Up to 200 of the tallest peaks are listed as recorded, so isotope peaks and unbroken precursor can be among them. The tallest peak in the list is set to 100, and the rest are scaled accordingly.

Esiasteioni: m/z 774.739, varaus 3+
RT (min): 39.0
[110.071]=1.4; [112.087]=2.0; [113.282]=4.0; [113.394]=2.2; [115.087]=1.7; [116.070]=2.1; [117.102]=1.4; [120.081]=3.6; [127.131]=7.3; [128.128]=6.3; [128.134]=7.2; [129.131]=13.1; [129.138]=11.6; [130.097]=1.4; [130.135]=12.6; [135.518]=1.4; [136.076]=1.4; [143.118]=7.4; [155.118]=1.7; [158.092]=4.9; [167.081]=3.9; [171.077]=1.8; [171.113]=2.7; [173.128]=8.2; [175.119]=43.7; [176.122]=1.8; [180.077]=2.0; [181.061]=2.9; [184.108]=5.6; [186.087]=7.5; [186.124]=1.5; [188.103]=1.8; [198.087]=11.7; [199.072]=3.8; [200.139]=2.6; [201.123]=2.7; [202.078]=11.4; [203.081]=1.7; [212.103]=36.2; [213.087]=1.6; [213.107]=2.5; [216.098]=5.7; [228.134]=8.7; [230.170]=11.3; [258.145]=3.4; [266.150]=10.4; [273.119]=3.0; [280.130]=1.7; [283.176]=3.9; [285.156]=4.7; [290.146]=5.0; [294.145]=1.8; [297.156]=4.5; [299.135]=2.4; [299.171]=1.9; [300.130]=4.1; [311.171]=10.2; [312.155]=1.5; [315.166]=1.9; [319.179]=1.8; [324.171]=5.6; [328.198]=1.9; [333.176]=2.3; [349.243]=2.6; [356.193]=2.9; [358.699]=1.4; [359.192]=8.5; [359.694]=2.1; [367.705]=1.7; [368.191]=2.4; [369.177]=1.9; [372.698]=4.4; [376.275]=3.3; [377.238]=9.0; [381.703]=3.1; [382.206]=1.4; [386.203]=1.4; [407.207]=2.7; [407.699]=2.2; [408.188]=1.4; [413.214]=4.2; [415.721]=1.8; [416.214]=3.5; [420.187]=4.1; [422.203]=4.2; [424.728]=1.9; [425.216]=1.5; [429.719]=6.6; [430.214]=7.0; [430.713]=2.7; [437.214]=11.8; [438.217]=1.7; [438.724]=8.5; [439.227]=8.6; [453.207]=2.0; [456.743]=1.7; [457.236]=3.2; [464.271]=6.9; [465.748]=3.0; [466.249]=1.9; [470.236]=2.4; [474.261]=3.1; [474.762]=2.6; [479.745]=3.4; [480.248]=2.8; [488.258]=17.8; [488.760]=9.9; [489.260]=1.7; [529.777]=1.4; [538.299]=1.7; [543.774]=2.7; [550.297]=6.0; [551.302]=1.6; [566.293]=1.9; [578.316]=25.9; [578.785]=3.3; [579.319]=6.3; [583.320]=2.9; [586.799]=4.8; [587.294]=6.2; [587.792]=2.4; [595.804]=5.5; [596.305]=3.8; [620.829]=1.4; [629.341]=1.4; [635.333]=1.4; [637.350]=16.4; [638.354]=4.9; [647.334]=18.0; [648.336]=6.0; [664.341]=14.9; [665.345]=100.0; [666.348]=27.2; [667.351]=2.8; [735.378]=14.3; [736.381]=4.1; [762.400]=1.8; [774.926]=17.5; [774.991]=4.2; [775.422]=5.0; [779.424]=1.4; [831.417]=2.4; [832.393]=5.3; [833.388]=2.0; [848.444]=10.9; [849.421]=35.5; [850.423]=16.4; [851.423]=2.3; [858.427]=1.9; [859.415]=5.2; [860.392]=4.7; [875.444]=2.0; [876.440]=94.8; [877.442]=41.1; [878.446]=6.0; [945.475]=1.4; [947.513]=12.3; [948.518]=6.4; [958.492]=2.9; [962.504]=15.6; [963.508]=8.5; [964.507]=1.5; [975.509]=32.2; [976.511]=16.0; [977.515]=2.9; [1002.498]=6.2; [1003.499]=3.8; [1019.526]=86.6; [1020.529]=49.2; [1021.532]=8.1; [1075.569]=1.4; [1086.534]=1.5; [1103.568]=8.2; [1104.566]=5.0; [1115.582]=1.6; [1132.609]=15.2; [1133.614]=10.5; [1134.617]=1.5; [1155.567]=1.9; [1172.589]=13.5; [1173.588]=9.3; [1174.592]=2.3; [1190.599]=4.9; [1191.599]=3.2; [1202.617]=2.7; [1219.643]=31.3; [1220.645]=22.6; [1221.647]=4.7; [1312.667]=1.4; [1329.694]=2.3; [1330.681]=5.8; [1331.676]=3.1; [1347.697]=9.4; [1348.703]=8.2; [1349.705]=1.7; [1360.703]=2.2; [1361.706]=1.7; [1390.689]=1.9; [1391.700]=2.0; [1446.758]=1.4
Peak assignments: 665.345: b4; 876.440: b6; 1019.526: y9; 1020.529: y9 iso1; 175.119: y1; 877.442: b6 iso1; 212.103: internal-PN; 849.421: y7; 975.509: b7; 1219.643: y11; 666.348: b4 iso1; 578.316: b3; 1220.645: y11 iso1; 647.334: b4-H2O; 850.423: y7 iso1; 637.350: a4; 976.511: b7 iso1; 962.504: y8; 1132.609: y10; 664.341: y5; 735.378: y6; 1172.589: b9-H2O; 129.131: reporter; 130.135: reporter; 947.513: a7; 437.214: y3; 198.087: internal-QS-H2O; 129.138: reporter; 230.170: tag ion; 848.444: a6; 1133.614: y10 iso1; 311.171: internal-PNV; 1347.697: y12; 1173.588: b9-H2O iso1; 377.238: b1; 228.134: internal-VQ; 439.227: internal-PNVQ; 963.508: y8 iso1; 1103.568: b8; 1348.703: y12 iso1; 173.128: internal-SI-CO; 1021.532: y9 iso2; 186.087: internal-NA; 143.118: internal-IG-CO; 127.131: reporter; 128.134: reporter; 464.271: b2; 948.518: a7 iso1; 579.319: b3 iso1; 128.128: reporter; 1002.498: y9-NH3; 878.446: b6 iso2; 550.297: y4; 648.336: b4-H2O iso1; 1330.681: y12-NH3; 216.098: internal-QS; 184.108: internal-PN-CO; 832.393: y7-NH3; 859.415: b6-NH3; 1104.566: b8 iso1; 290.146: y2; 638.354: a4 iso1; 1190.599: b9; 158.092: y1-NH3; 285.156: internal-GIN; 1221.647: y11 iso2; 297.156: internal-VQS-H2O; 413.214: internal-INAN; 420.187: y3-NH3; 300.130: internal-NAN; 736.381: y6 iso1; 1003.499: y9-NH3 iso1; 120.081: imm F; 258.145: internal-SIG; 1191.599: b9 iso1; 1331.676: y12-NH3 iso1; 273.119: y2-NH3; 977.515: b7 iso2; 356.193: internal-GINA; 667.351: b4 iso2; 171.113: internal-IG; 201.123: internal-SI; 1202.617: y11-NH3; 200.139: internal-VQ-CO; 349.243: a1; 213.107: internal-PN iso1; 368.191: y6++; 831.417: y7-H2O; 299.135: internal-NSP; 1329.694: y12-H2O; 1174.592: b9-H2O iso2; 851.423: y7 iso2; 1360.703: b11; 112.087: imm R-NH3; 315.166: internal-VQS; 858.427: b6-H2O; 299.171: internal-INA; 176.122: y1 iso1; 762.400: b5; 188.103: internal-QS-CO; 1349.705: y12 iso2; 438.217: y3 iso1; 1361.706: b11 iso1; 1115.582: y10-NH3; 551.302: y4 iso1; 964.507: y8 iso2; 1086.534: b8-NH3; 1134.617: y10 iso2; 425.216: y7++; 1075.569: a8; 1446.758: y13; 386.203: internal-QSIG; 945.475: y8-NH3
Proposed peptide: (tmt)-FSNSPNVQSIGINANIFDR (0.99)
Modified residues: a TMT 6/10/11-plex tag on the N-terminus
Chemical formula: C99[13C]4H161N28[15N]O32
Share of listed intensity explained: 81%
Bond coverage: 18 of 18
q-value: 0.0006
Order not shown by the fragments: none

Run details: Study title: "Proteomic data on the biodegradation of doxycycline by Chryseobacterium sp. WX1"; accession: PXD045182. Sample: Chryseobacterium sp. P567. The sample: strain: WX1; material: cells; time: 24 h; medium: doxycycline degradation medium. The peptides come from proteins digested with trypsin. Acquisition: HCD on Orbitrap Exploris 480.